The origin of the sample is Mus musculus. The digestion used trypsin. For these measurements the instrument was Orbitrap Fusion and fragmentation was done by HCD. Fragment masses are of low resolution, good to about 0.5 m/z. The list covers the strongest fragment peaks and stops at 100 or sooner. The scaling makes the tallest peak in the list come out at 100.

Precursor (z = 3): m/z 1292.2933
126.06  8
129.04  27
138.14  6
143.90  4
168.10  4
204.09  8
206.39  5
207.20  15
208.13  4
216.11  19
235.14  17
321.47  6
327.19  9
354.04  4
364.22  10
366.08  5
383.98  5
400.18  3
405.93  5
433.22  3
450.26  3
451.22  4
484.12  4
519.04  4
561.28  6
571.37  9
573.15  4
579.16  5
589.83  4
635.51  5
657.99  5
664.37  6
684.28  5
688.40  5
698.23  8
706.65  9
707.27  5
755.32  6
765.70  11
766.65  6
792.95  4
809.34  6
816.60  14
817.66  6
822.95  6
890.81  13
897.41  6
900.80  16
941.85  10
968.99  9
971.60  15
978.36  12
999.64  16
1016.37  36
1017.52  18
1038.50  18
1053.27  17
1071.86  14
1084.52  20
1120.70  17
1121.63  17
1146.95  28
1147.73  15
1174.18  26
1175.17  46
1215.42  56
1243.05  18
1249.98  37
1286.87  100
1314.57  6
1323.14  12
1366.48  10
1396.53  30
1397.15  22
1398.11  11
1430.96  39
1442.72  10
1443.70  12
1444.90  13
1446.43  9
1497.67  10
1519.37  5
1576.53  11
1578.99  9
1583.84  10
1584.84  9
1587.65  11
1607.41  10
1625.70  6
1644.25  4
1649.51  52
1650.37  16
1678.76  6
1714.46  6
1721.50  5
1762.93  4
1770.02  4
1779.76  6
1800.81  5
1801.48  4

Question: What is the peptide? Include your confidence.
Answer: SFESKPSAHLPAGHHSEPAKPVHSQSQPNFSSYSSK
Conf.: confident, 99%
Lower-ranked matches: none

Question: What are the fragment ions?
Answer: y1-18 = 129.04, a2 = 207.20, y2-18 = 216.11, b2 = 235.14, b3 = 364.22, b4-18 = 433.22, b4 = 451.22, y4 = 484.12, b5-18 = 561.28, y5 = 571.37, b5 = 579.16, b17^2 = 900.80, y27^3 = 968.99, b9 = 971.60, y9 = 1016.37, y9 isotope = 1017.52, y19^2 or y29^3 = 1038.50, b10 = 1084.52, b22^2 or y21^2 = 1146.95, b23^2 or y22^2 = 1215.42, b24-18^2 or b24-17^2 = 1249.98, b25^2 = 1323.14, b26^2 = 1366.48, y26^2 = 1396.53, y27-18^2 = 1443.70, y13 or b14 = 1446.43, b15 or y14 = 1583.84, y16 = 1779.76